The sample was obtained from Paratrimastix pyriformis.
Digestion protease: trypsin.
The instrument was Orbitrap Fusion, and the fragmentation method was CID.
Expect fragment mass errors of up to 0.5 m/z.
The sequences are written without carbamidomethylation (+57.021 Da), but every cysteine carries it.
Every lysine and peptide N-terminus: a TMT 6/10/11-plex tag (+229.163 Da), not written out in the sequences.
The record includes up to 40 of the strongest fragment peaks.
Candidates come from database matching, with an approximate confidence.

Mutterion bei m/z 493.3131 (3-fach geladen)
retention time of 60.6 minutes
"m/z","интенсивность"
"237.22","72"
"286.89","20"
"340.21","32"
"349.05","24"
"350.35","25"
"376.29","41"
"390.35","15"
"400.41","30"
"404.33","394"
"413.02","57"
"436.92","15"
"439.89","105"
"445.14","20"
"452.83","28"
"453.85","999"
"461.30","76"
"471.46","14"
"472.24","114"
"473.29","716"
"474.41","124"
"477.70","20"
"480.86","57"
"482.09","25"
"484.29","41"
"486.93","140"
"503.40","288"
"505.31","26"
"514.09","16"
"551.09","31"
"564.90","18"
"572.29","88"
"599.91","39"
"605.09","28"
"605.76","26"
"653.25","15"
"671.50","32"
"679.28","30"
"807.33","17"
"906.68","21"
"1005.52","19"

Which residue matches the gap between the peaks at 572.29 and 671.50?
The gap comes to 99.21. The residue that fits is valine (V), residue mass 99.07.

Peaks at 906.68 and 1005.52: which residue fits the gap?
Peak-to-peak difference 98.84; matches valine (V), residue mass 99.07.

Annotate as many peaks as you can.
b6++ at 453.85 | y2+ at 473.29 | b5++ at 404.33 | b7++ at 503.40 | y2+ isotope at 474.41 | y3+ at 572.29 | y2++ at 237.22 | y1+ at 376.29 | b4++ at 340.21 | y4+ at 671.50 | y5++ at 400.41 | b4+ at 679.28 | b6+ at 906.68 | b7+ at 1005.52

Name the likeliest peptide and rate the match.
HQLAQVVPK
Assignment confidence: 99%

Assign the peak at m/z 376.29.
The identity of the m/z 376.29 peak is y1+: the last residue (K), charge 1+.

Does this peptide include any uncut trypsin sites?
It has none.

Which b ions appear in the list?
b4, b5, b6 and b7.